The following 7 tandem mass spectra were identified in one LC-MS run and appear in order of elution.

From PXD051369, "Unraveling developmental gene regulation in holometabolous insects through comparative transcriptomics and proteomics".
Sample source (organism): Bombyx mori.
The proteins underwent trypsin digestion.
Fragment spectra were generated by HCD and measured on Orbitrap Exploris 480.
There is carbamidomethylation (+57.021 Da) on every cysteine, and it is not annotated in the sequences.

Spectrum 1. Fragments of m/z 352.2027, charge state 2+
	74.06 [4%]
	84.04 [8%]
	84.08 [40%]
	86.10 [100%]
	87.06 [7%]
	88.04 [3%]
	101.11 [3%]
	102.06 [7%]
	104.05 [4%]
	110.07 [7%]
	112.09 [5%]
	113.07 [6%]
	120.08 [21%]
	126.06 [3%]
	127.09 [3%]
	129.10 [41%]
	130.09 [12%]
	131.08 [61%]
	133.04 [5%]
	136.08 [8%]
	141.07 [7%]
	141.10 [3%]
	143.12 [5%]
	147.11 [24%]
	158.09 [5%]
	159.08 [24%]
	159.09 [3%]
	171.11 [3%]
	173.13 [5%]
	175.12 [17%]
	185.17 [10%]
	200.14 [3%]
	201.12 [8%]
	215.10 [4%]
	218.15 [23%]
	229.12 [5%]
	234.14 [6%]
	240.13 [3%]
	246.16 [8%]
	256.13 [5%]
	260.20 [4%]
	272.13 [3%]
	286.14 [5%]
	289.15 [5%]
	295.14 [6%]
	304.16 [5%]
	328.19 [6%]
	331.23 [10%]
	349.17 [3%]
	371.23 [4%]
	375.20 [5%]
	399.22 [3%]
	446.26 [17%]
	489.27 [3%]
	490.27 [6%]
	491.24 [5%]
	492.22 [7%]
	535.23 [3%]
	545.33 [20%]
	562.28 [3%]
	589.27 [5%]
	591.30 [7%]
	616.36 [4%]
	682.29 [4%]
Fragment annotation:
ion	m/z
immonium L/I	86.10
a2	131.08
y1-H2O	129.10
immonium K-NH3	84.08
y1	147.11
b2	159.08
y2	218.15
y5	545.33
y4	446.26
y1-NH3	130.09
y3	331.23
y2-NH3	201.12
b2-H2O	141.07
internal-VDI	328.19
internal-AV-CO	143.12
internal-AVD	286.14
internal-DI	229.12
y6	616.36
internal-VD	215.10
b3-H2O	240.13
internal-AV	171.11
immonium K	101.11
y2-H2O	200.14
internal-AVDI	399.22
immonium D	88.04
Putative IDs:
  SAVDIAK 99%

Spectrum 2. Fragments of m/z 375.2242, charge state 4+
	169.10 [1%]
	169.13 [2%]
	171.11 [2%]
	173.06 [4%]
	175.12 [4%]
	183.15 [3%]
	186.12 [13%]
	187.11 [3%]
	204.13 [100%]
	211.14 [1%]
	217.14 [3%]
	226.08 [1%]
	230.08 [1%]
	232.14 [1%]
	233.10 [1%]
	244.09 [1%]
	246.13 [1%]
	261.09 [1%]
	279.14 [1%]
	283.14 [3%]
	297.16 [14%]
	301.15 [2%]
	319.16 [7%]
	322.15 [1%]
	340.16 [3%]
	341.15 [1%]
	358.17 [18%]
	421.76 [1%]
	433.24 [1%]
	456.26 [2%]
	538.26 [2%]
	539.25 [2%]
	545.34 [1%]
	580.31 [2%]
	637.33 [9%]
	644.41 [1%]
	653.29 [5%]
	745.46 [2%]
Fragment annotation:
ion	m/z
y6	745.46
b5	456.26
y7²⁺	421.76
y5	644.41
y4	545.34
Putative IDs:
  KAANAVTPTVELRK 90%

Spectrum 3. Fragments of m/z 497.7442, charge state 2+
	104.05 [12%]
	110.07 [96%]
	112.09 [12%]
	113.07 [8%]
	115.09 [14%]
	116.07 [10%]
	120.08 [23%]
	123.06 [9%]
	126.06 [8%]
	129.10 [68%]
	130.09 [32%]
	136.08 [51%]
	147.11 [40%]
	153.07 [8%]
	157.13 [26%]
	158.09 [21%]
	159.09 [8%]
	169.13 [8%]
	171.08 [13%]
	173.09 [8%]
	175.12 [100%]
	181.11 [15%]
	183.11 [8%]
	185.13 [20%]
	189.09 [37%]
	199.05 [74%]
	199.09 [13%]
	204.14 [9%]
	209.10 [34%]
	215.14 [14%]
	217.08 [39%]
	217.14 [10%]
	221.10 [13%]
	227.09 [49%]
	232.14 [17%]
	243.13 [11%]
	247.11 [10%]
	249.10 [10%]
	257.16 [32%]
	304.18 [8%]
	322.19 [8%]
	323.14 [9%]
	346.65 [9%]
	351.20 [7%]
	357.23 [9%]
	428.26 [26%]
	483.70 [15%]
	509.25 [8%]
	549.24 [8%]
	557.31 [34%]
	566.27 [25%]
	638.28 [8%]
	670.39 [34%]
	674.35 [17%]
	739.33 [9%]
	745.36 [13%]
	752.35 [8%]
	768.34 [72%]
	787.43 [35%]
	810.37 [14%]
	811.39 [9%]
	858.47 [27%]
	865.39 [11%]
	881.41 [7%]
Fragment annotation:
ion	m/z
y1-H2O	129.10
y1	147.11
y1-NH3	130.09
a2	157.13
immonium F	120.08
b2	185.13
y8	810.37
y2	204.14
y7	739.33
y6	638.28
y9	881.41
y3	351.20
Putative IDs:
  LAATGDDFGK 90%

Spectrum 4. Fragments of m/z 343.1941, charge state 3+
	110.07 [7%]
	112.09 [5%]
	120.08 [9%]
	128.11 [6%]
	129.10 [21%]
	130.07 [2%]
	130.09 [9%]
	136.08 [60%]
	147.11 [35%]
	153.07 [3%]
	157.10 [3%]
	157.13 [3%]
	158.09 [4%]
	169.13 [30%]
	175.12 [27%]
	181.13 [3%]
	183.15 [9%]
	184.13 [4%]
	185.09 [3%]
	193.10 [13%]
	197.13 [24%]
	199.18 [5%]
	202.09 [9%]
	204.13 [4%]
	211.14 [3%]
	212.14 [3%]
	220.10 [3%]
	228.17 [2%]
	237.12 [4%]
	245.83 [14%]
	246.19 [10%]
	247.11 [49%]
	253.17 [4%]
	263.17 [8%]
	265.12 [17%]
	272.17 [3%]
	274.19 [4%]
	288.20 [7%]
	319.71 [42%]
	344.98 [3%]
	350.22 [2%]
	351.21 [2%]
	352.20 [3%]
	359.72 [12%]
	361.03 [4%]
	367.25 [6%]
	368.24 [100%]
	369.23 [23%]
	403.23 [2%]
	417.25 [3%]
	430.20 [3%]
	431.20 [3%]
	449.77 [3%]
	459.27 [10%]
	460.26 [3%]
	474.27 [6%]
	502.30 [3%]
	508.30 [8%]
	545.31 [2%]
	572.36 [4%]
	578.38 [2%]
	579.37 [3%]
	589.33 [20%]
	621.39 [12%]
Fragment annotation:
ion	m/z
y6²⁺	368.24
immonium Y	136.08
y5²⁺	319.71
y1	175.12
y3	369.23
a2	265.12
y6³⁺	245.83
y5-NH3	621.39
y6-NH3²⁺	359.72
internal-PL-CO	183.15
y4²⁺	263.17
y4-NH3	508.30
internal-PLR	367.25
immonium R-NH3	112.09
y1-NH3	158.09
y2	272.17
internal-PL	211.14
y3-NH3	352.20
y7²⁺	449.77
y3-H2O	351.21
Putative IDs:
  EYPLRPPR 99%

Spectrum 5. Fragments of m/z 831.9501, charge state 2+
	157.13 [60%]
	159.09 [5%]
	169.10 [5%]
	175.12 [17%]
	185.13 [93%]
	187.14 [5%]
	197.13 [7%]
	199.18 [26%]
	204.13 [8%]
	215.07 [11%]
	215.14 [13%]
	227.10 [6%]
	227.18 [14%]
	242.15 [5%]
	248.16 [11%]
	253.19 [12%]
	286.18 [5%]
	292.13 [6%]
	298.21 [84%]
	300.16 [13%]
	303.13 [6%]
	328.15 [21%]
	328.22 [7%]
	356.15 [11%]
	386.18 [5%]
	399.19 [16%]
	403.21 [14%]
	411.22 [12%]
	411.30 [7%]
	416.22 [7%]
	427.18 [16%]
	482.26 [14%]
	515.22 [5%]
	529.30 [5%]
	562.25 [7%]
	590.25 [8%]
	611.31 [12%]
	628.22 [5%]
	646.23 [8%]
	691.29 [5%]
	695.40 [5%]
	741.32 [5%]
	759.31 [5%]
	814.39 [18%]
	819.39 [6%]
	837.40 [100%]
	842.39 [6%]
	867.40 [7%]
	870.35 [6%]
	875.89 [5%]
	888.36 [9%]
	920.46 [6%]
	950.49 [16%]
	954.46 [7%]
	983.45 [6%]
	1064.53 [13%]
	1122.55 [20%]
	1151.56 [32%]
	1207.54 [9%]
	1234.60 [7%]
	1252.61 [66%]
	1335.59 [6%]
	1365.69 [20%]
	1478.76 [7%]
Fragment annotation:
ion	m/z
y7	837.40
b2	185.13
b3	298.21
y11	1252.61
a2	157.13
y10	1151.56
internal-IL-CO	199.18
y12	1365.69
y8	950.49
internal-PEEA	427.18
internal-IL	227.18
y4	482.26
y9	1064.53
internal-IT	215.14
y5	611.31
y3	411.22
internal-PEE	356.15
y2	248.16
internal-PEEAY	590.25
internal-LIT	328.22
y11-H2O	1234.60
b4	411.30
internal-IT-H2O	197.13
y13	1478.76
internal-TSN	303.13
y7-H2O	819.39
internal-PE	227.10
internal-IT-CO	187.14
Putative IDs:
  AILITSNLPEEAYTK 99%

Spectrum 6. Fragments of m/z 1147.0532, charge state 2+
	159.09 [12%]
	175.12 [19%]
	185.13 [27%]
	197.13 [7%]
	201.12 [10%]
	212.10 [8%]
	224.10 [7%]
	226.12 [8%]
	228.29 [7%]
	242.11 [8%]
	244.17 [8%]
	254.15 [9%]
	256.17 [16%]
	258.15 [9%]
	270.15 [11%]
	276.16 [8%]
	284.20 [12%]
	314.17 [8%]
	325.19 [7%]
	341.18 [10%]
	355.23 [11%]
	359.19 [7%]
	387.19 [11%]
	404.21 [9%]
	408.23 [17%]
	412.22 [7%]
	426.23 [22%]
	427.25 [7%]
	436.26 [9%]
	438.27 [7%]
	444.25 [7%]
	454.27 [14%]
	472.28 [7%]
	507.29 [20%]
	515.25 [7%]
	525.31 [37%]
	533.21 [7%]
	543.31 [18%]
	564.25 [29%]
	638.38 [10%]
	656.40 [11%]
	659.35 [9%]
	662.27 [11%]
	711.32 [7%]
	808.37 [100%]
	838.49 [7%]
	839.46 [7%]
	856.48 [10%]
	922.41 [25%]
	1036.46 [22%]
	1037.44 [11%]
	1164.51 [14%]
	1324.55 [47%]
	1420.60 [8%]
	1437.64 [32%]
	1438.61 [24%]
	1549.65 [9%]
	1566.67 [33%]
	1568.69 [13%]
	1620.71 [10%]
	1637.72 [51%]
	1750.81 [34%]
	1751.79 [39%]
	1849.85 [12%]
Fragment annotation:
ion	m/z
y6	808.37
y13	1637.72
y10	1324.55
b6-H2O	525.31
y14	1750.81
y12	1566.67
y11	1437.64
y4	564.25
b2	185.13
y7	922.41
b5-H2O	426.23
y8	1036.46
b6	543.31
b3	256.17
y9	1164.51
y15	1849.85
internal-VLA	284.20
b7	656.40
y3-NH3	387.19
b9	856.48
internal-TV	201.12
b7-H2O	638.38
y12-NH3	1549.65
y2-H2O	258.15
y3	404.21
internal-LAE	314.17
internal-NP	212.10
y11-NH3	1420.60
y2	276.16
b4-H2O	325.19
b5	444.25
y5	711.32
internal-ASTV	359.19
Putative IDs:
  ALASTVLAELCQNNPFCQEK 99%

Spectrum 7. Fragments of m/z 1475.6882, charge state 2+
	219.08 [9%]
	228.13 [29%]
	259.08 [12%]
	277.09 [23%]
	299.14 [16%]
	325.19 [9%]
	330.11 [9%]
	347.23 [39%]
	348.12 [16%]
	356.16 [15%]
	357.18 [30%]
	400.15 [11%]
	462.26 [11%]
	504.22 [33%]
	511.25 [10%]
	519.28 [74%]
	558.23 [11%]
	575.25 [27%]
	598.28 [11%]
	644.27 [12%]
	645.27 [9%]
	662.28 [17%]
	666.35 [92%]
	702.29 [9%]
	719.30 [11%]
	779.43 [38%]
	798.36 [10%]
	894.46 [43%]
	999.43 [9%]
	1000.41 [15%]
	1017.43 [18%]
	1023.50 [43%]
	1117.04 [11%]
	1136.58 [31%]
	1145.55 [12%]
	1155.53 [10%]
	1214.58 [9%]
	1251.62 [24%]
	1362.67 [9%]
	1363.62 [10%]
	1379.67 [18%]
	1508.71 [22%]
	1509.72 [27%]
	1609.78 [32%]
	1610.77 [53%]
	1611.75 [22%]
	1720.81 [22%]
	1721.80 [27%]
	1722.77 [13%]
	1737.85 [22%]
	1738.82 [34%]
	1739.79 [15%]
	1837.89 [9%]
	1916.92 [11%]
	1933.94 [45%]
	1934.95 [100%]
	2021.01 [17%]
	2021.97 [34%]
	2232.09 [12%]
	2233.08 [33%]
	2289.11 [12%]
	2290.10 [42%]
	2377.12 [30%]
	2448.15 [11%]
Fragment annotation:
ion	m/z
y17 iso1	1934.95
y6	666.35
y5	519.28
y14 iso1	1610.77
y17	1933.94
y8	894.46
y9	1023.50
y3	347.23
y7	779.43
b4	504.22
y14	1609.78
y10	1136.58
b3	357.18
b2	228.13
y13 iso1	1509.72
b5	575.25
y11	1251.62
internal-EM[Oxidation]	277.09
y15-NH3	1720.81
y15	1737.85
y13	1508.71
y12	1379.67
b10	1017.43
b6	662.28
internal-PNS	299.14
internal-EM[Oxidation]A	348.12
b10-NH3	1000.41
internal-SGPN	356.16
y20	2232.09
b6-H2O	644.27
y21	2289.11
internal-EM[Oxidation]-H2O	259.08
y17-NH3	1916.92
b5-NH3	558.23
b7	719.30
b6-CH4SO	598.28
y4	462.26
b5-CH4SO	511.25
internal-EM[Oxidation]A-H2O	330.11
internal-M[Oxidation]A	219.08
internal-PVQ	325.19
b10-H2O	999.43
Putative IDs:
  NIEM[Oxidation]ASGPNSPVQTEQDIEDIFGDSLK 99%